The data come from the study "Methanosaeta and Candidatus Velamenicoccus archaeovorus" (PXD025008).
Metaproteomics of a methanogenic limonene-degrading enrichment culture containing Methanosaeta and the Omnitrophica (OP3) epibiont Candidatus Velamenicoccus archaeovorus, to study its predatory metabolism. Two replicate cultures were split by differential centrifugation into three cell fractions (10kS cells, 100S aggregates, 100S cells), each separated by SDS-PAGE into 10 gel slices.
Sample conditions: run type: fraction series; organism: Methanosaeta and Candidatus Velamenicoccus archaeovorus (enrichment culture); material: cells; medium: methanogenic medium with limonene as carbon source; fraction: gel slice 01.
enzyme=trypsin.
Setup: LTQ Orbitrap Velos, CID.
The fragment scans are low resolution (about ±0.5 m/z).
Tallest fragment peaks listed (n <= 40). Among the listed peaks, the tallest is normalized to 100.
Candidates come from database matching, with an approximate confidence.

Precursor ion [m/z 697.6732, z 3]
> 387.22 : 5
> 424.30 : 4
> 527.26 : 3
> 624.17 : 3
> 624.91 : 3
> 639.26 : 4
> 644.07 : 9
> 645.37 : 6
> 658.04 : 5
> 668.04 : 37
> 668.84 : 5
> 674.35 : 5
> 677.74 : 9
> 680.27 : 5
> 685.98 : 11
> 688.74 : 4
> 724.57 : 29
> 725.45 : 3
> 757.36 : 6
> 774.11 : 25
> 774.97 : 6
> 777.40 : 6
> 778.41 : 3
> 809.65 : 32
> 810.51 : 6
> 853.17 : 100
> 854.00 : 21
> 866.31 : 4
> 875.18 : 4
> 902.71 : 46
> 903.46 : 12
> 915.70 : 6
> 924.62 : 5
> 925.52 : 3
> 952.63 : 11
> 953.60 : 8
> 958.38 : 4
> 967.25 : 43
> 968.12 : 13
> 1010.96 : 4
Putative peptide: ASEVSAVLSEHGFSEMSVPK
Probability: 99%
Mods: none; Formula: C90H143N23O32S; Calculated mass: 2089.9990 Da; Intensity explained: 68%; Bond coverage: 9 of 19; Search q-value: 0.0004; Measured neutral mass: 2089.998 Da; Residues whose order the peaks leave open: A1-S2, S9-F13, S14-S17, V18-K20
Matched peaks: y7 = 777.40 | y12^2 = 668.04 | y13^2 +L = 724.57 | y14^2 +V = 774.11 | y15^2 +A = 809.65 | y16^2 +S = 853.17 | y17^2 +V = 902.71 | y18^2 +E = 967.25 | b4 = 387.22 | b7 +SAV = 644.07 | b8 +L = 757.36 | b13^2 = 658.04 | b17^2 = 875.18 | b6-18 = 527.26 | y7 isotope = 778.41